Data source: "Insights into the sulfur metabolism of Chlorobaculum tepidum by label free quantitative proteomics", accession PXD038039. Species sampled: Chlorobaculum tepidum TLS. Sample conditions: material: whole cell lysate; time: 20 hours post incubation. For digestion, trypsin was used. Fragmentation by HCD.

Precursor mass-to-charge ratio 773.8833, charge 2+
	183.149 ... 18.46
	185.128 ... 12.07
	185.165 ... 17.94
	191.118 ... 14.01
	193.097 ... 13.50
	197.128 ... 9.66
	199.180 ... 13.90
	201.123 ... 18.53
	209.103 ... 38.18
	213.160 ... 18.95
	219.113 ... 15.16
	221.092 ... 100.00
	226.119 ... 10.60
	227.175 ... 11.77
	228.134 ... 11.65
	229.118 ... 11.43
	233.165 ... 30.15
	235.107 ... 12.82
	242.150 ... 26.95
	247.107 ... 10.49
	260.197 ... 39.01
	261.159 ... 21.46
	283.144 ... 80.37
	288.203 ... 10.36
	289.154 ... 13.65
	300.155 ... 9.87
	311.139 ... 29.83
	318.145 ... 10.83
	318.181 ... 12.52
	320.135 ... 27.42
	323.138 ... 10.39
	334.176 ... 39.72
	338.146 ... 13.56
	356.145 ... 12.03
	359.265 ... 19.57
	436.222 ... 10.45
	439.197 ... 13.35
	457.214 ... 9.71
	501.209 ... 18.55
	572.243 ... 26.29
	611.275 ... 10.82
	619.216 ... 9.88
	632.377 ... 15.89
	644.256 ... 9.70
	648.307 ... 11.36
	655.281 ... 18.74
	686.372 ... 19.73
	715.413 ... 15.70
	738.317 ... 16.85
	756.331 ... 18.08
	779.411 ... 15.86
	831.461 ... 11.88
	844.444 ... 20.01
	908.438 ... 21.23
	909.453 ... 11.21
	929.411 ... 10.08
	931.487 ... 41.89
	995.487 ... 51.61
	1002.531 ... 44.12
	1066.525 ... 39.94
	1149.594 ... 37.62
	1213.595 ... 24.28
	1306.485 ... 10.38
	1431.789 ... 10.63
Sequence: YGLFASEM(ox)SWVLK
ID confidence: high, 99%
Calculated mass: 1545.7538 Da
Mass error: -1.1 ppm
Intensity explained: 38%
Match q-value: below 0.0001
Protein match: N-acetyltransferase domain-containing protein (CT0983, Q8KDR2)
Location: 366-378
Measured neutral mass: 1545.752 Da
Residues whose order the peaks leave open: Y1-G2, S6-E7, S9-W10, L12-K13
Peak identities: 193.10: a2, 221.09: b2, 260.20: y2, 318.18: int. GLF, 334.18: b3, 359.27: y3, 632.38: y5, 715.41: y6-CH4SO, 779.41: y6, 931.49: y8-CH4SO, 995.49: y8, 1002.53: y9-CH4SO, 1066.53: y9, 1149.59: y10-CH4SO, 1213.60: y10